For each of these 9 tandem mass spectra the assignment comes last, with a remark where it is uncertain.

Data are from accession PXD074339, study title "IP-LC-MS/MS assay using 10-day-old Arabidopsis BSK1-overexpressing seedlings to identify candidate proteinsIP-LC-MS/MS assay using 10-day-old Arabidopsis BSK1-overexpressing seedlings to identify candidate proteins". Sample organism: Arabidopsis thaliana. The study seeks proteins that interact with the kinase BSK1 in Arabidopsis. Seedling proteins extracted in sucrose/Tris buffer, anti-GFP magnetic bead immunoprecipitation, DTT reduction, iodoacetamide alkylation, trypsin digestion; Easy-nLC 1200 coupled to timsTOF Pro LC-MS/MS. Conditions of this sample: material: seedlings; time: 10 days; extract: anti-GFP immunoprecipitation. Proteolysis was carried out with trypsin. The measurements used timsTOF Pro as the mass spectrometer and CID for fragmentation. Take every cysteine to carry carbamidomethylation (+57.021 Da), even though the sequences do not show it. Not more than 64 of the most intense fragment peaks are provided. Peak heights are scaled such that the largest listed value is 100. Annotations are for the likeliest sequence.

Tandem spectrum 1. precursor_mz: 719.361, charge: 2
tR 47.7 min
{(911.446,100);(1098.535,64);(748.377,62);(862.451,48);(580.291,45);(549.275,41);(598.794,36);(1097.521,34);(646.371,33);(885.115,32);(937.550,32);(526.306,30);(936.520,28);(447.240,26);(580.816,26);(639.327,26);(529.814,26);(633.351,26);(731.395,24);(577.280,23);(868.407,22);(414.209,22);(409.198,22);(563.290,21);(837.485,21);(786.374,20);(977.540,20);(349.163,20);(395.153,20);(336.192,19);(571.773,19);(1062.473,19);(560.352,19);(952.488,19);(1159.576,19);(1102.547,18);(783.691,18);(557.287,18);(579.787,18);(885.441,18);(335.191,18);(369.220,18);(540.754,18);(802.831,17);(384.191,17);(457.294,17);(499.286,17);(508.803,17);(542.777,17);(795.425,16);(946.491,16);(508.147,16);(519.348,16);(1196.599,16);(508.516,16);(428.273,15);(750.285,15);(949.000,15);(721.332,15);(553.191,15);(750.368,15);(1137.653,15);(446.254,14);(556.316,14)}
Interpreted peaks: 633.35 [y5], 748.38 [y6 +D], 911.45 [y7 +Y], 1097.52 [y8 +W], 1196.60 [y9 +V], 598.79 [y9^2+], 540.75 [y8-NH3^2+]
ID: AGIVWYDNCLVK
Probability correct: 0.90
Intensity explained: 19% | Cleavages seen: 5 of 11

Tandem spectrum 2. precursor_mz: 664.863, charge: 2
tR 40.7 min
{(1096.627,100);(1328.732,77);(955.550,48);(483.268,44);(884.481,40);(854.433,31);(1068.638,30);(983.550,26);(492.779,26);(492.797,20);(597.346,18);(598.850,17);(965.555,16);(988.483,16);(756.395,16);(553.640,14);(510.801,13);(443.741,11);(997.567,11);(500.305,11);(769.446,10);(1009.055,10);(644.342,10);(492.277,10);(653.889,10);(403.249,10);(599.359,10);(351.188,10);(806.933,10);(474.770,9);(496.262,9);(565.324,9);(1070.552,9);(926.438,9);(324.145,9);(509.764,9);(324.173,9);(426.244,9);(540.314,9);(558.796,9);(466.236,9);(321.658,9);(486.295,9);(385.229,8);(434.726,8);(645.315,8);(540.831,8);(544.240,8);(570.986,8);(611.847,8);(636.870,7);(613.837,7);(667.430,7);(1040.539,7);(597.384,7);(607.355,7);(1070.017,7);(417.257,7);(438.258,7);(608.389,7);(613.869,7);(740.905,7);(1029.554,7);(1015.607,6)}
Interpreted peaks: 988.48 [y9], 558.80 [y10^2+ +K], 884.48 [b8], 983.55 [b9 +V], 492.28 [b9^2+], 1096.63 [b10 +L], 483.27 [b9-H2O^2+], 540.31 [b10-NH3^2+], 955.55 [a9], 1068.64 [a10], 1328.73 [precursor], 324.17 [internal-HSV]
ID: VLKFDGHSVLVD
Probability correct: 0.90
Intensity explained: 44% | Cleavages seen: 5 of 11

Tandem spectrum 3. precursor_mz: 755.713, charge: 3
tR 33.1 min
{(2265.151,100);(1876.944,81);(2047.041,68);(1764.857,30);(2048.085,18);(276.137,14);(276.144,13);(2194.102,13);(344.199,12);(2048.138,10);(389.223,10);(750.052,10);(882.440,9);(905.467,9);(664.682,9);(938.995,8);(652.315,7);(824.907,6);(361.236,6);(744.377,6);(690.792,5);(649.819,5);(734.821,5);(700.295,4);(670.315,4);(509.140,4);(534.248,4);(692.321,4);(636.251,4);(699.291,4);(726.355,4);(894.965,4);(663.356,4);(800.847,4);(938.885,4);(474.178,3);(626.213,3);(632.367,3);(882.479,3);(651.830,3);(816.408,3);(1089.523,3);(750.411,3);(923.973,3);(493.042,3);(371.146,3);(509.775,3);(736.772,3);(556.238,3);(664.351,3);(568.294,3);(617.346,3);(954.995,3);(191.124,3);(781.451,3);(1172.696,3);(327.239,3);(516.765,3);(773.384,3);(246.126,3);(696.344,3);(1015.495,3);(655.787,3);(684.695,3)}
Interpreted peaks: 905.47 [y7], 509.78 [y8^2+ +I], 824.91 [y14^2+], 882.44 [y15^2+ +D], 1876.94 [y16 +I], 2047.04 [y18 +GL], 2194.10 [y19 +F], 276.14 [b3 +AFG], 389.22 [b4 +L], 617.35 [b6 +ID], 816.41 [y14-NH3^2+], 1015.50 [y18-NH3^2+], 750.05 [precursor-NH3^3+], 2265.15 [precursor]
ID: AFGLIDSDKNGEIDKNQCIK
Probability correct: 0.90
Intensity explained: 56% | Cleavages seen: 8 of 19

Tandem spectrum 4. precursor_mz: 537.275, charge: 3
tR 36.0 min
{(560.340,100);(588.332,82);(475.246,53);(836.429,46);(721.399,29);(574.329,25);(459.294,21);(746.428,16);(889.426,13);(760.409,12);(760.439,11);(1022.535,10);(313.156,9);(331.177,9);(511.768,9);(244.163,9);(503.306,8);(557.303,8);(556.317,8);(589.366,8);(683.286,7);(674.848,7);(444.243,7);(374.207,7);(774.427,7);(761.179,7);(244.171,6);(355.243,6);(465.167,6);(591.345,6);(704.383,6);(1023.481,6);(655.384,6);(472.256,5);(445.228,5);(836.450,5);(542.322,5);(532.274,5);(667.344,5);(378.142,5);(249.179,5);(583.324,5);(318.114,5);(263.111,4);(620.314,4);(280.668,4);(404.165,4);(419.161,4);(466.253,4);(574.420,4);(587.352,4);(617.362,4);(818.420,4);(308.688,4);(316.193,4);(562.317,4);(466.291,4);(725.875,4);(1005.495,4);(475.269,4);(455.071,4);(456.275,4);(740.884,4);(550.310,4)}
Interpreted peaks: 244.16 [y2 +PK], 459.29 [y4 +SK], 574.33 [y5 +D], 721.40 [y6 +F], 836.43 [y7 +D], 475.25 [b4], 588.33 [b5 +I], 774.43 [b6 +W], 889.43 [b7 +D], 445.23 [b7^2+], 355.24 [y3-NH3], 556.32 [y5-H2O], 557.30 [y5-NH3], 704.38 [y6-NH3], 818.42 [y7-H2O], 1005.50 [y8-NH3], 560.34 [a5], 465.17 [internal-DFDS]
ID: FRGNIWDFDSKPK
Probability correct: 0.99
Intensity explained: 61% | Cleavages seen: 7 of 12

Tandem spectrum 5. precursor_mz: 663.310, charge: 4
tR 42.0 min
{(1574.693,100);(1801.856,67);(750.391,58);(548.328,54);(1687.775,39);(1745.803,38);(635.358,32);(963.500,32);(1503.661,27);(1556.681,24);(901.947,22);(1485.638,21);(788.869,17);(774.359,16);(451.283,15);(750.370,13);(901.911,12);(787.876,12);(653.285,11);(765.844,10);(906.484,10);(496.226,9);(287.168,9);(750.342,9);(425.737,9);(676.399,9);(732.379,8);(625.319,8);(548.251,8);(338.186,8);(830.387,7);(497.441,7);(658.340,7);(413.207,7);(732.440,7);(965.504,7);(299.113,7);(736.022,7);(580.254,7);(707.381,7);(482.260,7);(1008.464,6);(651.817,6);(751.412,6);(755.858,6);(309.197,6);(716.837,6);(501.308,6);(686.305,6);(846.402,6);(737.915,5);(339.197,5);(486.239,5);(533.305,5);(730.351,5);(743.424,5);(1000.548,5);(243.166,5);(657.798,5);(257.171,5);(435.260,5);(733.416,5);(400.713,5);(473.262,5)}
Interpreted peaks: 338.19 [y2 +YR], 548.33 [y4 +PL], 635.36 [y5 +S], 750.39 [y6 +D], 906.48 [y8 +GV], 963.50 [y9 +G], 482.26 [y9^2+], 653.29 [b11^2+], 1503.66 [b13 +PT], 1574.69 [b14 +A], 1687.78 [b15 +I], 1008.46 [b19^2+], 732.38 [y6-H2O], 1485.64 [b13-H2O], 1556.68 [b14-H2O], 413.21 [internal-DSPL]
ID: FGSDCKFNHPDPTAIGGVDSPLYR
Probability correct: 0.90
Intensity explained: 49% | Cleavages seen: 9 of 23

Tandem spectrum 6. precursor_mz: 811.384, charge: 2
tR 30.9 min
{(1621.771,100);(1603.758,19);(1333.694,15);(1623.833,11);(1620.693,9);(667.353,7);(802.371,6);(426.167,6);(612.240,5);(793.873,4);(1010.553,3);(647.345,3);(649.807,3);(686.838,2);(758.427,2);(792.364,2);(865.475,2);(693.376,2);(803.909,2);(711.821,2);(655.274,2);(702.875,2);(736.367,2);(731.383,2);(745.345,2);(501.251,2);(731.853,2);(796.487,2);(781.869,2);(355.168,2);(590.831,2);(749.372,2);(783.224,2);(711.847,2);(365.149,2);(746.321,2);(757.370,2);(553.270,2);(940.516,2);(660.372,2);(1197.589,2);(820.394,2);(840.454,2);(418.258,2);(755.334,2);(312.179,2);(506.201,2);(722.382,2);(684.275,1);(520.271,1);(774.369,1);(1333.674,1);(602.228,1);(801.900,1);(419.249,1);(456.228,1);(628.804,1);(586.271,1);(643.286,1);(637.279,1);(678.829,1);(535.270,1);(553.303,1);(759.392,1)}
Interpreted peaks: 693.38 [y6], 1010.55 [y9 +AVF], 1333.67 [y12 +HGE], 802.37 [precursor-H2O^2+]
ID: CQHGEAVFFQATAR
Probability correct: 0.60

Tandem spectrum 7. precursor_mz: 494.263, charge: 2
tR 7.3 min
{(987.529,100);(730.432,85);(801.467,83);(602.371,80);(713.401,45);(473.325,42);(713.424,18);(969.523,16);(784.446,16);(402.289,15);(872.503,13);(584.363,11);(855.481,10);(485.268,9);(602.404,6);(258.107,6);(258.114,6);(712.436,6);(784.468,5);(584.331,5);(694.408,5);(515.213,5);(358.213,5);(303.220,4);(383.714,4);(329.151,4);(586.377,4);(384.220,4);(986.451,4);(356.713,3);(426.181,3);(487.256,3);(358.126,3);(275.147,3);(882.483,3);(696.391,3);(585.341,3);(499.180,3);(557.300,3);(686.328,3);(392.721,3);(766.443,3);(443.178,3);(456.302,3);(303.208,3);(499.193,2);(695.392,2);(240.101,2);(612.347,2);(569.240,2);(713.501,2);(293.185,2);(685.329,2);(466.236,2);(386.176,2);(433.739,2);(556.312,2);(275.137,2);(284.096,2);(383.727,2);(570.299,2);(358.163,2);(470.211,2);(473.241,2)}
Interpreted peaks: 303.22 [y2 +KR], 402.29 [y3 +V], 473.33 [y4 +A], 602.37 [y5 +E], 730.43 [y6 +Q], 801.47 [y7 +A], 872.50 [y8 +A], 258.11 [b3 +DAA], 386.18 [b4 +Q], 515.21 [b5 +E], 685.33 [b7 +AV], 456.30 [y4-NH3], 584.36 [y5-H2O], 585.34 [y5-NH3], 713.40 [y6-NH3], 356.71 [y6-H2O^2+], 784.45 [y7-NH3], 392.72 [y7-NH3^2+], 855.48 [y8-NH3], 240.10 [b3-H2O], 485.27 [precursor-H2O^2+], 987.53 [precursor], 258.11 [internal-QE], 329.15 [internal-AQE]
ID: DAAQEAVKR
Probability correct: 0.99
Intensity explained: 79% | Cleavages seen: 7 of 8

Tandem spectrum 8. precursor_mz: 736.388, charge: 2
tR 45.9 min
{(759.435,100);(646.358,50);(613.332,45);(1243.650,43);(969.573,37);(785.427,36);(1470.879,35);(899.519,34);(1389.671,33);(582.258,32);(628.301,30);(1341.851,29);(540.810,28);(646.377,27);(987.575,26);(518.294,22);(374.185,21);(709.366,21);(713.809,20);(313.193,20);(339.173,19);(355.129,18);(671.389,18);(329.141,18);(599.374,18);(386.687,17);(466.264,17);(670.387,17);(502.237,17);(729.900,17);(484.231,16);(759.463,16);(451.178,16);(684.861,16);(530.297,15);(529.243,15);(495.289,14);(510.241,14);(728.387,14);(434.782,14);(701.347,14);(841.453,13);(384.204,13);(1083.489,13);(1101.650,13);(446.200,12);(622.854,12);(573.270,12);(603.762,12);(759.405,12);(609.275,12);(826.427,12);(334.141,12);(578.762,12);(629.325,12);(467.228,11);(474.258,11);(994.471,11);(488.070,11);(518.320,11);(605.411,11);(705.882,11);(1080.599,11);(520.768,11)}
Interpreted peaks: 759.44 [y6], 1243.65 [y10], 826.43 [b7], 629.33 [y5-NH3], 613.33 [y10-H2O^2+], 582.26 [b5-H2O]
ID: EVQENILQEIEK
Probability correct: 0.90
Intensity explained: 19% | Cleavages seen: 3 of 11

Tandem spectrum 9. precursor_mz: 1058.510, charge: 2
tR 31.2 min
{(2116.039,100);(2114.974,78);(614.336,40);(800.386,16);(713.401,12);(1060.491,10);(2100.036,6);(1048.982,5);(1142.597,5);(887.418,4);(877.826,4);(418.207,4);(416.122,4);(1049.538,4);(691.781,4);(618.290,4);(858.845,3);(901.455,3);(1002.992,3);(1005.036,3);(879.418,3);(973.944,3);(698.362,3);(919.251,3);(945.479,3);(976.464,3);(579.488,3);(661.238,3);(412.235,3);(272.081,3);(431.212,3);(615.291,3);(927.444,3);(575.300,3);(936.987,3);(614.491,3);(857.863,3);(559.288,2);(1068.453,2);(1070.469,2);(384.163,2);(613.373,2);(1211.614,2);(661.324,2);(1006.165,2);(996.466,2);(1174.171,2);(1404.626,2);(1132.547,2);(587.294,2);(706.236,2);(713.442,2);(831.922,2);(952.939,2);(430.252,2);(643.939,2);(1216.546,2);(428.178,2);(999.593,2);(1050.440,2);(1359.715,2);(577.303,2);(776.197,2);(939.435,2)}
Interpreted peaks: 418.21 [y3 +ENR], 614.34 [y5 +PV], 713.40 [y6 +V], 1142.60 [y11], 800.39 [b7], 887.42 [b8 +S], 1211.61 [y12-H2O], 2116.04 [precursor]
ID: VESLEQNSSGTDGVVPVENR
Probability correct: 0.90
Intensity explained: 44% | Cleavages seen: 6 of 19